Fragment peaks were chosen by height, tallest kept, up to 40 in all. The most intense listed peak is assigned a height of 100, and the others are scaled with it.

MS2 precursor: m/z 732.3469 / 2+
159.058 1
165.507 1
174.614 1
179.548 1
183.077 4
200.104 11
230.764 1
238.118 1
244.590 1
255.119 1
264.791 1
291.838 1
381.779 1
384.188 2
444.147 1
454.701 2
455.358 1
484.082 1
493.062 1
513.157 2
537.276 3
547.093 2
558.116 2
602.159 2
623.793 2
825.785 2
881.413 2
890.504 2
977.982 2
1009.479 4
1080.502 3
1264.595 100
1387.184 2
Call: AQPSAQNTEQAYR
Estimated probability: 90%
Mods: none; Elemental formula: C60H94N20O23; Mass error: -0.6 ppm; Share of listed intensity explained: 79%; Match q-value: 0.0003; Organism: Mus musculus; Residues the ladder does not order: A1-Q2, P3-S4, N7-E9, Q10-R13
Fragment matches: 537.276 y(4); 881.413 y(7); 1009.479 y(8); 1080.502 y(9); 1264.595 y(11); 200.104 b(2); 384.188 b(4); 623.793 y(11)-H2O²⁺; 183.077 b(2)-NH3

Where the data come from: The material is from Mus musculus. Experimental condition: material: RNA pull-down eluate from differentiated neuronal cell lysate; extract: desthiobiotinylated RNA affinity purification. Proteolysis: trypsin. MS instrument: Q Exactive HF. Processing: isotope clusters collapsed and converted to charge 1; other peaks left as measured.